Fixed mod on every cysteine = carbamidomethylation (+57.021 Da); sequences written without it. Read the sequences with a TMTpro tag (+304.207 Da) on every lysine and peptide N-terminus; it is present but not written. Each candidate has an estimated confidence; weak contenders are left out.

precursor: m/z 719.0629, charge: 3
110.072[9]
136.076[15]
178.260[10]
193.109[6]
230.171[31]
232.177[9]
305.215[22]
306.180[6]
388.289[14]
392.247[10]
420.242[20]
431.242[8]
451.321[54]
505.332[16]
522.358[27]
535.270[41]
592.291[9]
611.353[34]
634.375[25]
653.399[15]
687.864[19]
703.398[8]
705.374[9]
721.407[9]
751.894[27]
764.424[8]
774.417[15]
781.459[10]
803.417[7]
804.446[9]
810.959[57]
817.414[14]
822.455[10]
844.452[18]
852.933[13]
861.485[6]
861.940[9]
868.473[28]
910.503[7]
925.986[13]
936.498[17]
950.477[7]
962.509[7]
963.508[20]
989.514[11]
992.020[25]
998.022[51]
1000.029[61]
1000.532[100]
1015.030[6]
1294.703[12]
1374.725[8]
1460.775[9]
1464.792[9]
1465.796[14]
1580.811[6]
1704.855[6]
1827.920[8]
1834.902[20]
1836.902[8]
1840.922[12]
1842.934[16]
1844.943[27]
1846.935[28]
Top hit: DN[Deamidated]GIRPSSLEQMAK (0.99)
PTMs: deamidation on N2; Theoretical neutral mass: 2154.1600 Da; Error: +3.2 ppm; Bond coverage: 10 of 13; Protein match: Trifunctional enzyme subunit beta, mitochondrial (Hadhb, Q99JY0); Location: 279-292; Species: Mus musculus; Neutral mass: 2154.167 Da; Order taken from the database: P6-L9
Fragment ions: {"451.321": "y1", "522.358": "y2", "653.399": "y3", "781.459": "y4", "910.503": "y5", "1294.703": "y9", "810.959": "y12++", "868.473": "y13++", "420.242": "b1", "535.270": "b2", "592.291": "b3", "705.374": "b4", "431.242": "b5++", "1374.725": "b10", "687.864": "b10++", "751.894": "b11++", "817.414": "b12++", "1704.855": "b13", "852.933": "b13++", "505.332": "y2-NH3", "764.424": "y4-NH3", "844.452": "b5-NH3", "392.247": "a1", "305.215": "tag ion"}

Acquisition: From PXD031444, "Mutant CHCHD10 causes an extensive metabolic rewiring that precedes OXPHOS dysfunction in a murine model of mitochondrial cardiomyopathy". Sampled organism(s): Mus musculus. Conditions of this sample: material: heart. The enzyme used for digestion was trypsin. These are HCD spectra acquired on Orbitrap Fusion Lumos.